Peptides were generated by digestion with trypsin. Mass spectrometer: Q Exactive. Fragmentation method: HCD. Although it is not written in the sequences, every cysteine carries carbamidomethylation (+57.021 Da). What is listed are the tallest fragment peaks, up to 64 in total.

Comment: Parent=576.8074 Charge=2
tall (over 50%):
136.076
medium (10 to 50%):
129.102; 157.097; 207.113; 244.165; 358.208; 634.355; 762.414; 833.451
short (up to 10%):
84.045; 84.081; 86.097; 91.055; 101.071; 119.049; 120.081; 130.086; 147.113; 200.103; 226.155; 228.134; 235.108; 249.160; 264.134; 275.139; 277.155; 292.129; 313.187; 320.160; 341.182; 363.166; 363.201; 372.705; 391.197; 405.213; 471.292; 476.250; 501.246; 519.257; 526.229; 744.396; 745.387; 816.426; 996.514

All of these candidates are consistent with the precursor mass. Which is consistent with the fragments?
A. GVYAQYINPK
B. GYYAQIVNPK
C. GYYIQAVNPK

GVYAQYINPK (A). Matched ions (b and y): 12 for A, 3 for B and 3 for C.

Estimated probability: 0.99
Fragment matches:
84.045 Q-NH3 immonium
84.081 K-NH3 immonium
86.097 L/I immonium
101.071 Q immonium
129.102 a2
130.086 y1-NH3
136.076 Y immonium
147.113 y1
157.097 b2
200.103 int(AQ)
207.113 int(YA-CO)
226.155 y2-H2O
228.134 int(IN)
235.108 int(YA)
244.165 y2
249.160 int(YI-CO)
264.134 int(QY-CO)
277.155 int(YI)
292.129 int(QY)
320.160 b3
341.182 y3-NH3
358.208 y3
363.166 int(YAQ)
363.201 a4
391.197 b4
405.213 int(QYI)
471.292 y4
476.250 int(AQYI)
501.246 b5-H2O
519.257 b5
526.229 int(YAQY)
634.355 y5
745.387 y6-NH3
762.414 y6
816.426 y7-NH3
833.451 y7
996.514 y8